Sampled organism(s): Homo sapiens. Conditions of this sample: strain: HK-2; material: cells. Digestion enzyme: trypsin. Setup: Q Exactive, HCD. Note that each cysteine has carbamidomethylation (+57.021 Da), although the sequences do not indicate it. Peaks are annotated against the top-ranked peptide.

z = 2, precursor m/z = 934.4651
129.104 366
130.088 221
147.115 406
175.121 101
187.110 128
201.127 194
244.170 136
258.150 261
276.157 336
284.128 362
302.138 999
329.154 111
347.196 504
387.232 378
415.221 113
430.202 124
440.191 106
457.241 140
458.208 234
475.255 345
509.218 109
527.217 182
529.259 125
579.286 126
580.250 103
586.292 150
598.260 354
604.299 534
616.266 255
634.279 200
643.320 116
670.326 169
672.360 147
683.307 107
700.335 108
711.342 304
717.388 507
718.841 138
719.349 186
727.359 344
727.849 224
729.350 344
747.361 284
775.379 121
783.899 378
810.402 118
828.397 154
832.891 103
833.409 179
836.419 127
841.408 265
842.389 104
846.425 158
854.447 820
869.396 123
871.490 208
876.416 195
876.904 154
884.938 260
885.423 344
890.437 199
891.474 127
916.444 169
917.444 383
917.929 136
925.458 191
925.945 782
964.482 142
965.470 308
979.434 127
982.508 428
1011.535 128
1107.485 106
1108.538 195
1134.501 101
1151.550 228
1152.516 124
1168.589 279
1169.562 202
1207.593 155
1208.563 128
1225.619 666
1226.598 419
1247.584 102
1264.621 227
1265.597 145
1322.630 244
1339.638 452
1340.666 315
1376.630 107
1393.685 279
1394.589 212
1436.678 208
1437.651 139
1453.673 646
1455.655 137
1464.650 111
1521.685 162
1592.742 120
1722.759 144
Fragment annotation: 147.115 y1 +K, 276.157 y2 +E, 347.196 y3 +A, 475.255 y4 +Q, 604.299 y5 +E, 717.388 y6 +L, 854.447 y7 +H, 982.508 y8 +Q, 1168.589 y9 +W, 1225.619 y10 +G, 1339.638 y11 +N, 670.326 y11^2, 1453.673 y12 +N, 727.359 y12^2, 783.899 y13^2 +I, 841.408 y14^2 +D, 884.938 y15^2 +S, 187.110 b2 +VS, 302.138 b3 +D, 415.221 b4 +I, 529.259 b5 +N, 643.320 b6 +N, 700.335 b7 +G, 1264.621 b11, 1393.685 b12 +E, 1592.742 b14 +QA, 129.104 y1-H2O, 130.088 y1-NH3, 258.150 y2-H2O, 457.241 y4-H2O, 586.292 y5-H2O, 836.419 y7-H2O, 964.482 y8-H2O, 965.470 y8-NH3, 1151.550 y9-NH3, 1207.593 y10-H2O, 1208.563 y10-NH3, 1322.630 y11-NH3, 1436.678 y12-NH3, 718.841 y12-NH3^2, 775.379 y13-NH3^2, 832.891 y14-NH3^2, 876.416 y15-NH3^2, 284.128 b3-H2O, 683.307 b7-NH3, 869.396 b8-NH3, 1134.501 b10-NH3, 1247.584 b11-NH3, 1376.630 b12-NH3, 925.458 parent-H2O^2, 925.945 parent-NH3^2, 719.349 y12-NH3^2+i
Interpretation: VSDINNGWQHLEQAEK
Posterior probability: 99%
Formula: C80H122N24O28
Calculated mass: 1866.8860 Da
Intensity explained: 62%
Backbone bonds with an ion: 15 of 15
Species: Homo sapiens
Cleavage: one end was not made by the enzyme